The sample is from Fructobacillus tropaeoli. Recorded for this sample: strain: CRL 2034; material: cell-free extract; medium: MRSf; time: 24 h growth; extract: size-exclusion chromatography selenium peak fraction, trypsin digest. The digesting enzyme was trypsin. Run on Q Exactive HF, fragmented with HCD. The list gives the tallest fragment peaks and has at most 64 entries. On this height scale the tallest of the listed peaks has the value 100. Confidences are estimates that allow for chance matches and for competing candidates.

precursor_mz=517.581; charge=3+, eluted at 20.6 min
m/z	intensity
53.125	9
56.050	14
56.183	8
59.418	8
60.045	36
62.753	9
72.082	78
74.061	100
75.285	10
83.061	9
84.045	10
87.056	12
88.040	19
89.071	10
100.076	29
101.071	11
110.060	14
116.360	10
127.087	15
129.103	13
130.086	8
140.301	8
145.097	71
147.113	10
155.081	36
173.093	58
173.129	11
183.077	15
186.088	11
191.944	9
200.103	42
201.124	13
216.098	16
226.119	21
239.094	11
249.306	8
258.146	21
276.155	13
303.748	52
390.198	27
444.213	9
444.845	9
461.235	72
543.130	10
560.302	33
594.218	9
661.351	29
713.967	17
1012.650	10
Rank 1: ATAQTNSDTTVANEK, very strong, 99%
Mods: none; Formula: C61H103N19O28; Theoretical neutral mass: 1549.7220 Da; Cleavages seen: 7 of 14; Source protein: Exopolysaccharide export protein/domain GumC/Wzc1 (GumC) (R53137_KAKDMLNK_00104, A0ABN9YNG7); Species: Fructobacillus tropaeoli; Stretches of unproven order: A1-T2, A3-T9
What each peak is: {"imm(S)": 60.045, "imm(V)": 72.082, "y1++": 74.061, "imm(E-H2O)": 84.045, "imm(N)": 87.056, "imm(D)": 88.040, "imm(Q)": 101.071, "y1-H2O": 129.103, "y1-NH3": 130.086, "a2": 145.097, "y1": 147.113, "b2-H2O": 155.081, "b2": 173.093, "internal-TV-CO": 173.129, "internal-AN": 186.088, "internal-AQ": 200.103, "internal-TV": 201.124, "internal-TN": 216.098, "b3-H2O": 226.119, "y2-H2O": 258.146, "y2": 276.155, "y3": 390.198, "y4-NH3": 444.213, "y4": 461.235, "y5": 560.302, "y6": 661.351}